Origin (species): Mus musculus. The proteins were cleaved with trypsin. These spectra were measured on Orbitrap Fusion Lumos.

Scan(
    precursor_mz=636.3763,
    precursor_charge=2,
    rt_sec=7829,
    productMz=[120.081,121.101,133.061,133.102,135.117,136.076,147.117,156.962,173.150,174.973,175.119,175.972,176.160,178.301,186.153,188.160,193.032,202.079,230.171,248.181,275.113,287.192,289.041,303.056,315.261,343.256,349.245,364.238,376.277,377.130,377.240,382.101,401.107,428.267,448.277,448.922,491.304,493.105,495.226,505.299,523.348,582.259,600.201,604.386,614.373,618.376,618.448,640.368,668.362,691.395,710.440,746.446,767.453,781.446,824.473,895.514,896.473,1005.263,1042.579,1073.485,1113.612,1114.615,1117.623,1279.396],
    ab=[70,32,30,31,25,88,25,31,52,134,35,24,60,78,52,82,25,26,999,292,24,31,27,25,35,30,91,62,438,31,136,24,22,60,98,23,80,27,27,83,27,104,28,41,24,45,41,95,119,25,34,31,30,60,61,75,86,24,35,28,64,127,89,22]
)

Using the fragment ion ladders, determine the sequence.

The precursor ion (m/z 636.3763, charge 2+) has a neutral mass of 1270.738 Da.

The y ions, taken from the C-terminus, build up from water plus a proton (19.018):
y1 376.277: +357.259 = K(+229.16)
y2 491.304: +115.027 = D
y3 604.386: +113.082 = L/I
y4 767.453: +163.067 = Y
y5 824.473: +57.020 = G
y6 895.514: +71.041 = A
Remainder from the last y ion to MH+: 376.23 = F with the terminal +229.16

b ions, from the N-terminus, starting at a proton (1.007):
b1 377.240: +376.233 = F with the terminal +229.16
b2 448.277: +71.037 = A
b3 505.299: +57.022 = G
b4 668.362: +163.063 = Y
b5 781.446: +113.084 = L/I
b6 896.473: +115.027 = D
Between the last b ion and the whole peptide (MH+ - H2O): 357.26 = K(+229.16)

Peptide matched to the spectrum: (+229.16)-FAGYIDK(+229.16), computed mass 1270.733 Da. These steps cannot tell L from I.

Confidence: 0.99
Matched peaks:
mz,ion
230.171,whole tag
376.277,y1
377.240,b1
668.362,b4
448.277,b2
640.368,a4
349.245,a1
136.076,Y immonium
896.473,b6
505.299,b3
491.304,y2
895.514,y6
120.081,F immonium
824.473,y5
781.446,b5
604.386,y3
767.453,y4